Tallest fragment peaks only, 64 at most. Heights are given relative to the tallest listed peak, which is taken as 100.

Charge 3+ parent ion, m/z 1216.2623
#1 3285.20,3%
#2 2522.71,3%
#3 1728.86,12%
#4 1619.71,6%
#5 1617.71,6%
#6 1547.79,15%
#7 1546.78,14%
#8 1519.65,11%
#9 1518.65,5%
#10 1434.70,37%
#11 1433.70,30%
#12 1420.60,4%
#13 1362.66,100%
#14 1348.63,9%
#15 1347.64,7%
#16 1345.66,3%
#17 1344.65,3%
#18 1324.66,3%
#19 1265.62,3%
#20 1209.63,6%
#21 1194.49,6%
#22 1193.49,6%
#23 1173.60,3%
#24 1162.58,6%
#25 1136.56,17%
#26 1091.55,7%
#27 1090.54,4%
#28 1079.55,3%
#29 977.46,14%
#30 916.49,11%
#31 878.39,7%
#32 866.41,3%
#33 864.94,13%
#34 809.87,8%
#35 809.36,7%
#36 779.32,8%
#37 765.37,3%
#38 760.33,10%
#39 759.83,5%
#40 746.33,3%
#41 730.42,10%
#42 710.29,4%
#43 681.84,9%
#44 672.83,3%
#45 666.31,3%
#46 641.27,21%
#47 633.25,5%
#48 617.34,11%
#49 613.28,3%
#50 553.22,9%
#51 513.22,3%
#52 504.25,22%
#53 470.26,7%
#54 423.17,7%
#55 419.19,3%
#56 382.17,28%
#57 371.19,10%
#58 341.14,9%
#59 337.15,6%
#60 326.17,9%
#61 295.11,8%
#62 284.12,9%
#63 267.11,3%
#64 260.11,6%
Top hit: AFYMQPDPENPEVVLAADLLAPEGYGEIIGGSQR
How sure: probable
Calculated monoisotopic mass: 3645.7661 Da; Error: -0.3 ppm; Share of listed intensity explained: 72%; Protein's organism: Coprothermobacter proteolyticus; Neutral mass: 3645.765 Da; Order not fixed by the main ion series: A1-Y3, P6-N10, P11-V13, L15-L19, G26-E27, G30-R34
Peak annotations: 504.25 [y5], 617.34 [y6 +I], 730.42 [y7 +I], 916.49 [y9 +GE], 1079.55 [y10 +Y], 1136.56 [y11 +G], 1265.62 [y12 +E], 1362.66 [y13 +P], 681.84 [y13++], 1433.70 [y14 +A], 1546.78 [y15 +L], 382.17 [b3 +AFY], 513.22 [b4 +M], 641.27 [b5 +Q], 1193.49 [b10], 1518.65 [b13 +PEV], 1617.71 [b14 +V], 1344.65 [y13-H2O], 672.83 [y13-H2O++], 765.37 [y15-NH3++], 613.28 [a5], 260.11 [internal MQ], 267.11 [internal YM-CO], 284.12 [internal PEG], 295.11 [internal YM], 326.17 [internal PEV], 341.14 [internal QPD], 371.19 [internal LAAD], 423.17 [internal YMQ], 553.22 [internal PDPEN], 633.25 [internal PEGYGE], 666.31 [internal PENPEV], 1194.49 [b10 isotope], 1345.66 [y13-H2O isotope], 1434.70 [y14 isotope], 1547.79 [y15 isotope]

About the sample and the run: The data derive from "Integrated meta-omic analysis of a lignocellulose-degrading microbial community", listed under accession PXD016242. A cellulose-degrading, methane-producing microbial consortium (SEM1b) enriched from a biogas reactor was grown on spruce cellulose and sampled over its life cycle at eight time points in triplicate flasks. Metaproteomics, with metatranscriptomics and metabolomics, was used to estimate absolute protein and RNA levels and protein-to-RNA ratios per population over time. Sample conditions: organism: SEM1b microbial consortium (Ruminiclostridium thermocellum, Coprothermobacter proteolyticus, Methanothermobacter thermautotrophicus and others); material: cells from culture; medium: spruce cellulose medium; time: 13 h. Digestion protease: trypsin. Mass spectrometer Q Exactive, fragmentation HCD.